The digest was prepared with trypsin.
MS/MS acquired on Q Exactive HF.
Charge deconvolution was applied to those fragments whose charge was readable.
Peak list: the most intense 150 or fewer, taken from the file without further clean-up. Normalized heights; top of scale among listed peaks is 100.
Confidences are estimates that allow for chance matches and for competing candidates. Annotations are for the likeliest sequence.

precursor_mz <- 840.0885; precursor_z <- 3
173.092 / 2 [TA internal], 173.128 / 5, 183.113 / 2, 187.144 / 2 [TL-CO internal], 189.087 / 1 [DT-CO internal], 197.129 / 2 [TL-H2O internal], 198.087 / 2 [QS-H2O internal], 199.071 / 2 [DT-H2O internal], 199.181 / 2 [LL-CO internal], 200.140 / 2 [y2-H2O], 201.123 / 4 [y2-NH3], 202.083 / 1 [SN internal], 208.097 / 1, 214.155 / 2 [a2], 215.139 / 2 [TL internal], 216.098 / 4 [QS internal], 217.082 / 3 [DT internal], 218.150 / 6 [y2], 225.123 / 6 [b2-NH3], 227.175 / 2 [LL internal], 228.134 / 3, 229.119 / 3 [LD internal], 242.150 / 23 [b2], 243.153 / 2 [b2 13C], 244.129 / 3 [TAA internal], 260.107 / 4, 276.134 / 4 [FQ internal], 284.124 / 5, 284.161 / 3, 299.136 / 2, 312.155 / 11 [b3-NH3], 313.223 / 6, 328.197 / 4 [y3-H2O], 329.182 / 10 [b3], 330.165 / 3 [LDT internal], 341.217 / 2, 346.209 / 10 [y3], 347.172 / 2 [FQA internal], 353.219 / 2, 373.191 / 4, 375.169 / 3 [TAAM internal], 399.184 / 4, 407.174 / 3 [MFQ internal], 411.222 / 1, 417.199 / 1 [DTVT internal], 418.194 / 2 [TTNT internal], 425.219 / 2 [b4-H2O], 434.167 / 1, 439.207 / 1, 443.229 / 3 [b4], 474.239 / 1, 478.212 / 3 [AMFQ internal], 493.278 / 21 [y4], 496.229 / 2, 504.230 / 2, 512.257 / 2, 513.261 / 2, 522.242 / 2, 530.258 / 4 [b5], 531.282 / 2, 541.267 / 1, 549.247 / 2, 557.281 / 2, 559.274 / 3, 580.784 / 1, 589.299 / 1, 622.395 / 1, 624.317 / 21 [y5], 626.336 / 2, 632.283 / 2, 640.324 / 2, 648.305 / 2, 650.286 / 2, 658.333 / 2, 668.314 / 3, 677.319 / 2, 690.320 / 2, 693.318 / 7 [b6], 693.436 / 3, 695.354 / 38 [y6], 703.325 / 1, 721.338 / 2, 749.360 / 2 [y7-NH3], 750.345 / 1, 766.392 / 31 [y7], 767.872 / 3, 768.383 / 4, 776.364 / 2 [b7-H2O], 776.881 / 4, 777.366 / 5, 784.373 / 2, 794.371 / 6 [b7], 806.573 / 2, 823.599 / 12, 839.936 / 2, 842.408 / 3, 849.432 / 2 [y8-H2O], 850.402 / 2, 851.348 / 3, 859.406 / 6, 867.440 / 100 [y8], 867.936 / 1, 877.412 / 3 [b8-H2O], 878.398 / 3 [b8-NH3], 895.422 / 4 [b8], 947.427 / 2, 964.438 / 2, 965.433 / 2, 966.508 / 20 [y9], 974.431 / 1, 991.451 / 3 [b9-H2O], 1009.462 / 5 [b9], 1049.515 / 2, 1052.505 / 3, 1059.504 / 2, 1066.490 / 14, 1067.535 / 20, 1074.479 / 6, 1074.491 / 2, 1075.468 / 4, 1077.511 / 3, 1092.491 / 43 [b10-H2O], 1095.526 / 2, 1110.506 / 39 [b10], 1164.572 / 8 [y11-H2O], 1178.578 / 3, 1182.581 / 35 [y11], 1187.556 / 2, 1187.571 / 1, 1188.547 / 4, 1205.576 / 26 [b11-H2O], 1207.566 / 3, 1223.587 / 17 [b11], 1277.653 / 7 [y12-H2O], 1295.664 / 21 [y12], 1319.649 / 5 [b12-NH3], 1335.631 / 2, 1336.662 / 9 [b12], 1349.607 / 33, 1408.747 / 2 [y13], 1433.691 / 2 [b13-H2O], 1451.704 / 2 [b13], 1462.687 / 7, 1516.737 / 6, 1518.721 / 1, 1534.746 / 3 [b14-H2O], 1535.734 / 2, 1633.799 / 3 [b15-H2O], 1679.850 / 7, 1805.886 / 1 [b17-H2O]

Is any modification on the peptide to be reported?
No reportable modification.

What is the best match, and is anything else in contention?
LQSNSYTTNTLLDTVTAAMFQAK
Probability: 0.99

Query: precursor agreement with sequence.
By calculation the m/z is 840.0880, which means an error of +0.6 ppm.

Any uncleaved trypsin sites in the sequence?
It has none.